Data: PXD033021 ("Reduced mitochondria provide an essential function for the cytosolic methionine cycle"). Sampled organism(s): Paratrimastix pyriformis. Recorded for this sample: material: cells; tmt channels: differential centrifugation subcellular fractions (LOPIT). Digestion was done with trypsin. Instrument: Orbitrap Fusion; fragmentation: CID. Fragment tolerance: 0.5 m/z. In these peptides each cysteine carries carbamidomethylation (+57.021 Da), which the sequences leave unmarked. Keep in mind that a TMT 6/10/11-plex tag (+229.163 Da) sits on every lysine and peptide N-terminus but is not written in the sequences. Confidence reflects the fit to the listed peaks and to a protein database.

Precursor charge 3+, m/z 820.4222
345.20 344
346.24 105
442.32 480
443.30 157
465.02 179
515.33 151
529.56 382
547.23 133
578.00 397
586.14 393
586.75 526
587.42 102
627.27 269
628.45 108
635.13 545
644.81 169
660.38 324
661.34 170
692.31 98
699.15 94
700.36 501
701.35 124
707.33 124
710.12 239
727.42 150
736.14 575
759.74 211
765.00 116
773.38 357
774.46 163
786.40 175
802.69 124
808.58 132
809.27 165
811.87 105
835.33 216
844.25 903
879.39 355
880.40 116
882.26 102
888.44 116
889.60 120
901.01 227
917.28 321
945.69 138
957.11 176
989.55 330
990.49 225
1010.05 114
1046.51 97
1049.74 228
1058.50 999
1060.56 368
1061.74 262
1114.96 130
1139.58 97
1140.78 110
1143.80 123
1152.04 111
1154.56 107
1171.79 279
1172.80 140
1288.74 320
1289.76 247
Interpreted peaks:
345.20  y_3+ +GIR
547.23  y_5+ +SD
660.38  y_6+ +L
773.38  y_7+ +L
888.44  y_8+ +D
989.55  y_9+ +T
1060.56  y_10+ +A
1288.74  y_12+ +PM
644.81  y_12++
465.02  b_5++
529.56  b_6++ +E
635.13  b_8++ +NP
700.36  b_9++ +M
736.14  b_10++ +A
786.40  b_11++ +T
844.25  b_12++ +D
957.11  b_14++ +LL
1058.50  b_16++ +SD
587.42  y_11-H2O++
1154.56  b_7-NH3+
661.34  y_6+ 13C
774.46  y_7+ 13C
990.49  y_9+ 13C
1061.74  y_10+ 13C
1289.76  y_12+ 13C
Putative IDs:
- RWELNENPMATDLLSDGIR, 99%
Modified residues: only the fixed ones; Molecular formula: C103[13C]4H172N29[15N]O34S; Calculated mass: 2458.2477 Da; Precursor neutral mass: 2458.245 Da